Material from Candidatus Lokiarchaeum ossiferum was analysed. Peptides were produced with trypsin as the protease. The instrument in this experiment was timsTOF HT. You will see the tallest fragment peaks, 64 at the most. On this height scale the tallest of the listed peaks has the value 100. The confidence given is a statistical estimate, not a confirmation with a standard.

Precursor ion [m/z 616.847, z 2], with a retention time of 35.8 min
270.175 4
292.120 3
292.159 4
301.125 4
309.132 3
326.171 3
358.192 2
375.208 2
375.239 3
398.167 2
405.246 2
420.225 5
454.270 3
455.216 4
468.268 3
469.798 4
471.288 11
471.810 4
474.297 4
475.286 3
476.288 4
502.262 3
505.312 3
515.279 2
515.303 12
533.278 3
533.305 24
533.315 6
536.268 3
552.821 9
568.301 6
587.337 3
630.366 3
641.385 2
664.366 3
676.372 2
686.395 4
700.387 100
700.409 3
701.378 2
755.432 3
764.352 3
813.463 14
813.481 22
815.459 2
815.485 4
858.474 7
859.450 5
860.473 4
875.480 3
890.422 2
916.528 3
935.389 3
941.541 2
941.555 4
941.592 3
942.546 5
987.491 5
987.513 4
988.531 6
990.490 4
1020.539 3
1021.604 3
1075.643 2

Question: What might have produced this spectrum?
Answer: GAYKLPEVEVK
Match confidence: secure
Not ruled out: nothing close

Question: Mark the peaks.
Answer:
700.39  y(6)
533.31  b(5)
813.46  y(7)
515.30  b(5)-H2O
471.29  y(8)^2
552.82  y(9)^2
858.47  b(8)
420.23  b(4)
476.29  internal AYKL
474.30  y(4)
455.22  internal PEVE
987.51  b(9)
941.56  y(8)
326.17  internal PEV
630.37  b(6)
505.31  a(5)
358.19  y(3)-NH3

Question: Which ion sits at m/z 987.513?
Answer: For m/z 987.513, the assignment is b(9): the first 9 residues (GAYKLPEVE), charge 1+.

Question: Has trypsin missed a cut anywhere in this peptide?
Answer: The count is 1, after K4.

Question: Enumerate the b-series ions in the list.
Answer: b4, b5, b6, b8 and b9.